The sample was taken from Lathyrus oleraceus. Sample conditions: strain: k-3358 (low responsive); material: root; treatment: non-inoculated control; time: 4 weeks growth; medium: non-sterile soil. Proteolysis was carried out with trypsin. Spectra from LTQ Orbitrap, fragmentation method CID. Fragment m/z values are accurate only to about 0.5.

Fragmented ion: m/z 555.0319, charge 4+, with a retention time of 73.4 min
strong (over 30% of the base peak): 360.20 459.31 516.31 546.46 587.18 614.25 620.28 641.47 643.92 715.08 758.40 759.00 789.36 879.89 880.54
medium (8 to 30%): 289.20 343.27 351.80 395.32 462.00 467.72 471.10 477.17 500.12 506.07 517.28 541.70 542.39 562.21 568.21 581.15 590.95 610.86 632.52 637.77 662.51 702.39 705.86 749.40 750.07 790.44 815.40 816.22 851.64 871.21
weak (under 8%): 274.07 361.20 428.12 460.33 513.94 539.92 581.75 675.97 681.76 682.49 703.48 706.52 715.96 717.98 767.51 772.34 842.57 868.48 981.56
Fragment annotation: 289.20 is y2, 351.80 is y6²⁺, 360.20 is y3, 361.20 is y3 isotope, 395.32 is y7²⁺, 459.31 is y4, 460.33 is y4 isotope, 477.17 is b9²⁺ or b13³⁺, 516.31 is y5, 517.28 is y5 isotope, 587.18 is b16³⁺, 590.95 is b11²⁺, 620.28 is b17³⁺, 641.47 is b12²⁺, 643.92 is b18³⁺, 702.39 is y6, 703.48 is y6 isotope, 705.86 is b13-H2O²⁺, 715.08 is b13²⁺, 749.40 is b7-H2O or b14-H2O²⁺, 758.40 is b14²⁺, 767.51 is b7, 772.34 is y7-NH3, 789.36 is y7, 790.44 is y7 isotope, 842.57 is b15-H2O²⁺, 851.64 is b15²⁺, 879.89 is b16²⁺
Peptide candidates:
  LTGKHETADINTFSWGVANR 0.99
Modifications: none
Formula: C97H149N29O31
Explained intensity: 62%
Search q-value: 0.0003
Order taken from the database: L1-T7, A8-N11, N19-R20